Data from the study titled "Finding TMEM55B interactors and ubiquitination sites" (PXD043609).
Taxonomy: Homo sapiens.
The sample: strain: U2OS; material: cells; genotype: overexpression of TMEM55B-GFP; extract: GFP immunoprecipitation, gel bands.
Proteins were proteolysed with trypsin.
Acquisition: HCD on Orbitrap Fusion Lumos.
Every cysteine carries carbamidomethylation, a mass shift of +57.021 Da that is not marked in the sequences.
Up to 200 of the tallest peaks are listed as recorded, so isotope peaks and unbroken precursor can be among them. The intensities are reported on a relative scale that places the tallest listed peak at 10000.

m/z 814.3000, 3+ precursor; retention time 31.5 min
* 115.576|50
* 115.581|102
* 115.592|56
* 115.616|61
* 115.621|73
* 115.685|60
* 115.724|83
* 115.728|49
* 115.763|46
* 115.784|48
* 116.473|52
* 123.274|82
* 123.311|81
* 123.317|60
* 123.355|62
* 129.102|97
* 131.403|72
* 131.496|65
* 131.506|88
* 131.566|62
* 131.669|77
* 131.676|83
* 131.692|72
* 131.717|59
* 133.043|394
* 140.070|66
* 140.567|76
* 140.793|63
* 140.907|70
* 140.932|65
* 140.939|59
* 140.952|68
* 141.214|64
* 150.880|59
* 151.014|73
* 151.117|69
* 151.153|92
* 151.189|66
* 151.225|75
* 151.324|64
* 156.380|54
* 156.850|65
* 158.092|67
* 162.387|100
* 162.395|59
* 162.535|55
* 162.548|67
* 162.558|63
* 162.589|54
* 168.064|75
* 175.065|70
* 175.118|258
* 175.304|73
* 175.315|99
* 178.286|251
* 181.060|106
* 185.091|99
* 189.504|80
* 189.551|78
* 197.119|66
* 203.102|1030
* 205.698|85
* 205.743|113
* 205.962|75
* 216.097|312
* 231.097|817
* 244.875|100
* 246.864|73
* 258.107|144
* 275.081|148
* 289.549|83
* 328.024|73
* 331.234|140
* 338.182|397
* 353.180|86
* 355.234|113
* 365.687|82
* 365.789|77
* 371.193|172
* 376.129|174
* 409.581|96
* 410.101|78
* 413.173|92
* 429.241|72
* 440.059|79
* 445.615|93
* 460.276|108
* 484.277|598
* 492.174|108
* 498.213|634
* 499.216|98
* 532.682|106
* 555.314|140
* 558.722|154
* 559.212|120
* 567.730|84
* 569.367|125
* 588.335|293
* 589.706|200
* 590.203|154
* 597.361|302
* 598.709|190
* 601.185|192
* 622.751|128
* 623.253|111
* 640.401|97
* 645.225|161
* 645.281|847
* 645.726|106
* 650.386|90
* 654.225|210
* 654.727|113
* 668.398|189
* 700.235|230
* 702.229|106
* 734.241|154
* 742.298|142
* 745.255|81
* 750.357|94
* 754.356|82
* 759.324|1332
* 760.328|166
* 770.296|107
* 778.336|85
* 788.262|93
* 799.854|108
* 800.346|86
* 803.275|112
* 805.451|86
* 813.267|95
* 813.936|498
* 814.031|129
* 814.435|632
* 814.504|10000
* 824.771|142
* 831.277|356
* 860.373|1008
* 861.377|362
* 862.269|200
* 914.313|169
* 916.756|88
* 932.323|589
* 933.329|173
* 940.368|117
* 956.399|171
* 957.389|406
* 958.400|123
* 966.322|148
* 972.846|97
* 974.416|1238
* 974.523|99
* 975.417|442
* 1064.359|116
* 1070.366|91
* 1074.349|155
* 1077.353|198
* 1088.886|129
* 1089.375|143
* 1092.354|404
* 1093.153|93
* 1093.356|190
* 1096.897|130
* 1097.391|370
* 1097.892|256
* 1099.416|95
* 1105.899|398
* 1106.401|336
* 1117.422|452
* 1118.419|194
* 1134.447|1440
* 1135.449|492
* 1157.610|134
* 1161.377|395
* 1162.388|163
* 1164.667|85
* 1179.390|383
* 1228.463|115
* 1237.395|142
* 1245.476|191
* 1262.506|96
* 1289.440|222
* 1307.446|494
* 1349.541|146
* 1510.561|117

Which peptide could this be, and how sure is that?
TEGCDHMTCSQCNTNFCYR, 99%

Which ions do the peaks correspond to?
133.04 imm(C(cam)) | 158.09 y1-NH3 | 175.12 y1 | 203.10 a2 | 216.10 internal SQ | 231.10 b2 | 275.08 internal CN | 338.18 y2 | 376.13 internal CSQ | 498.21 y3 | 499.22 y3+i | 558.72 y8-H2O^2 | 559.21 y8-NH3^2 | 567.73 y8^2 | 622.75 y9-H2O^2 | 623.25 y9-H2O^2+i | 645.23 b11-H2O^2 | 645.28 y4 | 645.73 b11-H2O^2+i | 654.23 b11^2 | 654.73 b11^2+i | 700.24 b6 | 734.24 b12^2 | 742.30 y5-NH3 | 759.32 y5 | 760.33 y5+i | 831.28 b7 | 860.37 y6 | 861.38 y6+i | 914.31 b8-H2O | 932.32 b8 | 933.33 b8+i | 956.40 y7-H2O | 957.39 y7-NH3 | 958.40 y7-NH3+i | 974.42 y7 | 975.42 y7+i | 1064.36 a9 | 1074.35 b9-H2O | 1092.35 b9 | 1093.36 b9+i | 1096.90 y17-H2O^2 | 1097.39 y17-NH3^2 | 1097.89 y17-NH3^2+i | 1105.90 y17^2 | 1106.40 y17^2+i | 1117.42 y8-NH3 | 1118.42 y8-NH3+i | 1134.45 y8 | 1135.45 y8+i | 1161.38 b10-H2O | 1162.39 b10-H2O+i | 1179.39 b10 | 1245.48 y9-NH3 | 1262.51 y9 | 1289.44 b11-H2O | 1307.45 b11 | 1349.54 y10

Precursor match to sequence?
Theoretical m/z = 814.2992, thus error = +0.9 ppm.

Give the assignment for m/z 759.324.
The ion y5 accounts for m/z 759.324: the last 5 residues (NFCYR), charge 1+.

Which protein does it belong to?
E3 ubiquitin-protein ligase RNF217 (RNF217, Q8TC41), residues 433 to 451.

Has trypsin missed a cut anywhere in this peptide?
It has none.